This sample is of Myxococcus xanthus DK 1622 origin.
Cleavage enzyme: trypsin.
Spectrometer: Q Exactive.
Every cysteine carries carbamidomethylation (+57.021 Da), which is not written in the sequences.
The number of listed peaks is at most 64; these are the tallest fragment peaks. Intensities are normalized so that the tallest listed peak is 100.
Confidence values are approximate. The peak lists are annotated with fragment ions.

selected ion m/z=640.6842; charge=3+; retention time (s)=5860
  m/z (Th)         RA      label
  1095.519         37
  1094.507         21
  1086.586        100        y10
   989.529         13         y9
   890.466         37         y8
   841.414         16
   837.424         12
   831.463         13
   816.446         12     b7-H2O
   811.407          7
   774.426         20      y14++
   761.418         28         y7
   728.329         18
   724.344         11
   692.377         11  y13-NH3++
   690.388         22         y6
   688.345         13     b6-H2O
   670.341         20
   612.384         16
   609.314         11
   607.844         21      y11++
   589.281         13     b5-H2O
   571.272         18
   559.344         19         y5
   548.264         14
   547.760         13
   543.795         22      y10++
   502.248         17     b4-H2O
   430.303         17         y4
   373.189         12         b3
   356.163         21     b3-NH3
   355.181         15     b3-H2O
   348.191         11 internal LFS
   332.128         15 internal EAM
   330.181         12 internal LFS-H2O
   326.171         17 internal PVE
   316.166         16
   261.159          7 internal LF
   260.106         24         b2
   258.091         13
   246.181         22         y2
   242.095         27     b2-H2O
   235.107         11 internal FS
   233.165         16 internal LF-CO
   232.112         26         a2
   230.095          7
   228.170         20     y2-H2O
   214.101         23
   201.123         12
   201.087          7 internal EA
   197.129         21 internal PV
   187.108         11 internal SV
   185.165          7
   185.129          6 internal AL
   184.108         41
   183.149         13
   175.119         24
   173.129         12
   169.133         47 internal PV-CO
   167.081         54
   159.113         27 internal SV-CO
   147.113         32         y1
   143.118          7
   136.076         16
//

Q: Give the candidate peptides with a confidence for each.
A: QMLFSVKPVEAMEALVK, probability 99%